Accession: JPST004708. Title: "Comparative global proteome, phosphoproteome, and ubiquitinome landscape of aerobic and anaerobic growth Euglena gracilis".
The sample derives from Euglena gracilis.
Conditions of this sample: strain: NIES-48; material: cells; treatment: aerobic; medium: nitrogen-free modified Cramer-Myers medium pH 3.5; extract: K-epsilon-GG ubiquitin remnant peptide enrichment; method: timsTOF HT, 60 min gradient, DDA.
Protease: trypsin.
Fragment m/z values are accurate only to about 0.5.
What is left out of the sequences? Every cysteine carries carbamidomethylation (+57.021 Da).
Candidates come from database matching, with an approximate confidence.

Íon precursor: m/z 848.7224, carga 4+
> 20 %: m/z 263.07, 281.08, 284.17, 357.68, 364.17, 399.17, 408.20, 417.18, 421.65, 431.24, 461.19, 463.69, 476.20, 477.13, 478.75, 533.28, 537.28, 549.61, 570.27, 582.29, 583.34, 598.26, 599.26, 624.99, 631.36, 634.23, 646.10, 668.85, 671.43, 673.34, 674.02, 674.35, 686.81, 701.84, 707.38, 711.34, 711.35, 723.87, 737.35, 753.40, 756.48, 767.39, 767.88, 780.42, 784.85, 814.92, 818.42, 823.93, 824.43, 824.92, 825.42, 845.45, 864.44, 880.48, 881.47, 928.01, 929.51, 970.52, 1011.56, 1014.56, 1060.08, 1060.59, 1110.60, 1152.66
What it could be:
  TVELNRTSLYWGLLLIFVLAVLFSSYIFN (0.90)
Modifications: none; Matched intensity: 20%; Bonds covered: 6 of 28; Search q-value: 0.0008; Protein: Photosystem II reaction center protein L (psbL, P12228); Neutral mass: 3390.860 Da
Peak labels:
1014.56,b9
767.88,b13^2
823.93,b14^2
880.48,b15^2
1060.08,b18^2
1152.66,b20^2
263.07,y2-NH3